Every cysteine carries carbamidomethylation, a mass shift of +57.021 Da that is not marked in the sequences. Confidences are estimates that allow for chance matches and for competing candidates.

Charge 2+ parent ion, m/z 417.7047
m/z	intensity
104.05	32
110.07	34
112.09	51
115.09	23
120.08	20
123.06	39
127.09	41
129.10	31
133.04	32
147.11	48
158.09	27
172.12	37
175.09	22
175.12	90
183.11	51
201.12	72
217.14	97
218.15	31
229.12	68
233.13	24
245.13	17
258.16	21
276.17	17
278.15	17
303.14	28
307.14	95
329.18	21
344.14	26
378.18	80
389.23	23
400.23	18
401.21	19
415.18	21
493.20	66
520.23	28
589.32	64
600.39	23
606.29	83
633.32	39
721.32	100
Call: LDLDACK
Conf.: very high
Modified residues: only the fixed ones | Chemical formula: C34H59N9O13S | Monoisotopic mass: 833.3953 Da | Error: -0.5 ppm | Explained intensity: 43% | Bond coverage: 6 of 6 | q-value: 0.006 | Residues whose order the peaks leave open: none
Peaks accounted for: 721.32 [y6], 307.14 [y2], 606.29 [y5], 378.18 [y3], 201.12 [a2], 229.12 [b2], 493.20 [y4], 147.11 [y1], 133.04 [immonium C(cam)], 129.10 [y1-H2O], 344.14 [int. DLD], 415.18 [int. DLDA]

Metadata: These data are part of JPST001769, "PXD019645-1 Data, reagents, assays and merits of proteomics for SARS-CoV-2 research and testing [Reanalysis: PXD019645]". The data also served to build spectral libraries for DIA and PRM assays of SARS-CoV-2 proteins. Digestion: trypsin. MS/MS acquired on Orbitrap Fusion Lumos.